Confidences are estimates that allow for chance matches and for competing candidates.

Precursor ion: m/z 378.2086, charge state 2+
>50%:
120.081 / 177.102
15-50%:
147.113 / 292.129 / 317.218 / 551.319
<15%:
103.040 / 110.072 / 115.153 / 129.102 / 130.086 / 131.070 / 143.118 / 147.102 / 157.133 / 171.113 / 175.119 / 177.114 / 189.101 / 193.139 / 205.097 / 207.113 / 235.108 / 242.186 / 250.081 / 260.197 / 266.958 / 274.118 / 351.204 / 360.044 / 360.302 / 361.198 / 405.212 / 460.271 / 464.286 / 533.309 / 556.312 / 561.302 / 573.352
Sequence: GFSFGLK (99%)
Modified residues: none | Chemical formula: C37H54N8O9 | Taxon: Chlamydomonas reinhardtii | Measured neutral mass: 754.403 Da
Peak annotations:
ion	m/z
y1 +K	147.11
y2 +L	260.20
y3 +G	317.22
y4 +F	464.29
y5 +S	551.32
b2 +GF	205.10
b3 +S	292.13
y1-H2O	129.10
y1-NH3	130.09
y2-H2O	242.19
y5-H2O	533.31
b3-H2O	274.12
a2	177.10
internal GL-CO	143.12
internal GL	171.11
internal FS-CO	207.11
internal FS	235.11
internal SFGL	405.21
imm. F	120.08

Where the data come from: The analysed material came from Chlamydomonas reinhardtii. Sample conditions: strain: 21gr (CC-1690, mt+); genotype: wild type; material: cilia. The protease used was trypsin. The instrument was Q Exactive HF, and the fragmentation method was HCD.